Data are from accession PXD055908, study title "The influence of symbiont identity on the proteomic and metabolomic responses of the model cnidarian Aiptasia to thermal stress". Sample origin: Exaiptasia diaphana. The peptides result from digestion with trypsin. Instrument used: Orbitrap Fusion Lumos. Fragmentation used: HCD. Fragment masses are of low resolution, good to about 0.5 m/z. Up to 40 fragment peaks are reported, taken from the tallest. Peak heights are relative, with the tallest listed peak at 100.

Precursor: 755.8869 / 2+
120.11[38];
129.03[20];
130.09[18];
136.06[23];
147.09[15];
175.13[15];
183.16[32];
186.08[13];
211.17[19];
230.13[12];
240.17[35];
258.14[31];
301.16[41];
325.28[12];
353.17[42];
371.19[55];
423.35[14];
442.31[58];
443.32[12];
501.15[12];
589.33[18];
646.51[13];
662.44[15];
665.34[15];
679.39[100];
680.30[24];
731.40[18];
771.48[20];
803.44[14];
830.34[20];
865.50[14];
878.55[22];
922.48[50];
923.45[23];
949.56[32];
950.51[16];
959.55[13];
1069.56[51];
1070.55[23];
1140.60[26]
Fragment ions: 175.13 (y1 +R), 679.39 (y5), 865.50 (y7 +SV), 922.48 (y8 +G), 1069.56 (y9 +F), 1140.60 (y10 +A), 258.14 (b3 +[+42.0106]-AGS), 371.19 (b4 +L), 442.31 (b5 +A), 589.33 (b6 +F), 240.17 (b3-H2O), 353.17 (b4-H2O), 230.13 (a3), 120.11 (immonium F), 136.06 (immonium Y), 443.32 (b5 M+1), 680.30 (y5 M+1), 923.45 (y8 M+1), 1070.55 (y9 M+1)
Plausible peptides:
#1 [+42.0106]-AGSLAFGSVPPFYR: secure
PTMs: acetylation on the N-terminus | Formula: C72H103N17O19 | Error: -1.6 ppm | Matched intensity: 62% | Backbone bonds with an ion: 7 of 13 | Neutral mass: 1509.759 Da